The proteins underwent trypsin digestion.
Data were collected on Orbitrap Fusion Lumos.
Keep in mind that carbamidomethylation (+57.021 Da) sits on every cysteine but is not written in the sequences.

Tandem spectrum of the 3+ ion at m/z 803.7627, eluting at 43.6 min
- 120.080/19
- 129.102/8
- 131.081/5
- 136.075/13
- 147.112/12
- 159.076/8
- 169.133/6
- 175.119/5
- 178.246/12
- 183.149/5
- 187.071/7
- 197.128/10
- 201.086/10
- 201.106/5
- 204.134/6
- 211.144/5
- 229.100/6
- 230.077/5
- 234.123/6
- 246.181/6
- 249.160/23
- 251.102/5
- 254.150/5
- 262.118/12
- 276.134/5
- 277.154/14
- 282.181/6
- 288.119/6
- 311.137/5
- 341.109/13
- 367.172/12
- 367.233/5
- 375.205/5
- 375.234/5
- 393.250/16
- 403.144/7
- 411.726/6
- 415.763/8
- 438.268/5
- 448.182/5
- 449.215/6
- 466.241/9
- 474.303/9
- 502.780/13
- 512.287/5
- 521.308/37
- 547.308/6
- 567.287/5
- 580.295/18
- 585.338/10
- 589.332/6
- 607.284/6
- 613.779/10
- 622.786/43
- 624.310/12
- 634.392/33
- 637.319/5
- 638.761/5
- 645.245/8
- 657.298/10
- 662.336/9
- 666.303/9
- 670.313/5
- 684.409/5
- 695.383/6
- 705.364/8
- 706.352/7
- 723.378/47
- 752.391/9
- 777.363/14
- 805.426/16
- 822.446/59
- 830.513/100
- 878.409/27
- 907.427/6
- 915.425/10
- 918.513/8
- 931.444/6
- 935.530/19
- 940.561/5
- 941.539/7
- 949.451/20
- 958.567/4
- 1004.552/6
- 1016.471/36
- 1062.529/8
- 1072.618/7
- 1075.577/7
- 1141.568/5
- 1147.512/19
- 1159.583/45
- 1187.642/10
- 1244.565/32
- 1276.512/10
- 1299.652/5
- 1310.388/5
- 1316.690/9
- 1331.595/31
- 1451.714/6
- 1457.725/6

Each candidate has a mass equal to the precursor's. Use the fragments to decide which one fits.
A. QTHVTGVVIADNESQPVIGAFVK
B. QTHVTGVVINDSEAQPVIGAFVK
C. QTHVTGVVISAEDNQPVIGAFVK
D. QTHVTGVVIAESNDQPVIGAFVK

C, namely QTHVTGVVISAEDNQPVIGAFVK.

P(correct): 0.99
Explained peaks: {"120.080": "imm. F", "129.102": "y(1)-H2O", "131.081": "internal TG-CO", "147.112": "y(1)", "159.076": "internal TG", "197.128": "y(3)++", "201.086": "internal AE", "230.077": "internal DN", "246.181": "y(2)", "276.134": "internal GAF", "288.119": "internal SAE", "367.172": "b(3)", "367.233": "y(7)++", "375.205": "internal GAFV", "393.250": "y(3)", "403.144": "internal SAED", "411.726": "b(8)++", "415.763": "y(8)++", "438.268": "internal QPVI", "449.215": "b(4)-NH3", "466.241": "b(4)", "502.780": "b(10)-H2O++", "521.308": "y(5)", "547.308": "b(11)++", "567.287": "b(5)", "585.338": "internal PVIGAF", "607.284": "b(6)-NH3", "624.310": "b(6)", "634.392": "y(6)", "695.383": "a(7)", "705.364": "b(7)-H2O", "706.352": "b(7)-NH3", "723.378": "b(7)", "805.426": "b(8)-NH3", "822.446": "b(8)", "830.513": "y(8)", "918.513": "b(9)-NH3", "935.530": "b(9)", "941.539": "y(9)-NH3", "958.567": "y(9)", "1004.552": "b(10)-H2O", "1072.618": "y(10)", "1075.577": "b(11)-H2O", "1187.642": "y(11)", "1299.652": "y(12)-NH3", "1316.690": "y(12)", "1451.714": "b(14)", "1457.725": "y(14)-NH3"}